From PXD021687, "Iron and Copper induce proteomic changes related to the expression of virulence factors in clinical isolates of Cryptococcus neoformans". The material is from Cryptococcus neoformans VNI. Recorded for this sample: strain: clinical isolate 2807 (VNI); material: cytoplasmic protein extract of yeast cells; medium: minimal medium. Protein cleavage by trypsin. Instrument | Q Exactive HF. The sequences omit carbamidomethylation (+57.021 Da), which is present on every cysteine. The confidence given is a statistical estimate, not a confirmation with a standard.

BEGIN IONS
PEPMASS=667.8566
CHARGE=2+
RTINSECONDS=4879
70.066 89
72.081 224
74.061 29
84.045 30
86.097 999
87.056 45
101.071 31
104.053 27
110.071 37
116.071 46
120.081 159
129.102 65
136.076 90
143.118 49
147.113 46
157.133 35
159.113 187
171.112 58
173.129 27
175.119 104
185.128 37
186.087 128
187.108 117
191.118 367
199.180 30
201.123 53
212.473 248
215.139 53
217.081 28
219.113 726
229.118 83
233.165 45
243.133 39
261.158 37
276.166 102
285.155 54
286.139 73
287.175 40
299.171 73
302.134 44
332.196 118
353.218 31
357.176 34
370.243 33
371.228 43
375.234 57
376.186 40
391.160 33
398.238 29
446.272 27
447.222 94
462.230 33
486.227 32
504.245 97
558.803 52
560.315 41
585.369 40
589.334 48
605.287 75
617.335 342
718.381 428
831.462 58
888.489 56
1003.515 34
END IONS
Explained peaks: y1 +R = 175.119, y2 +T = 276.166, y3 +V = 375.234, y4 +A = 446.272, y5 +N = 560.315, y8 +LTG = 831.462, y9 +G = 888.489, y10 +D = 1003.515, y11²⁺ +I = 558.803, b2 +AF = 219.113, b3 +I = 332.196, b4 +D = 447.222, b5 +G = 504.245, b6 +L = 617.335, b7 +T = 718.381, a2 = 191.118, a6 = 589.334, GL-CO internal = 143.118, GL internal = 171.112, VT-CO internal = 173.129, NA internal = 186.087, VT internal = 201.123, LT internal = 215.139, ID internal = 229.118, FI-CO internal = 233.165, FI internal = 261.158, NAV internal = 285.155, IDG internal = 286.139, FID internal = 376.186, imm. V = 72.081, imm. T = 74.061, imm. L/I = 86.097, imm. N = 87.056, imm. F = 120.081
Assignment: AFIDGLTGNAVTR
Match confidence: 99%
Also possible: nothing close
Monoisotopic mass: 1333.6990 Da; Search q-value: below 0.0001; Protein match: AMP-binding protein (CNAG_06433, J9VYY9); Protein positions: 119-131; Residues the ladder does not order: A1-F2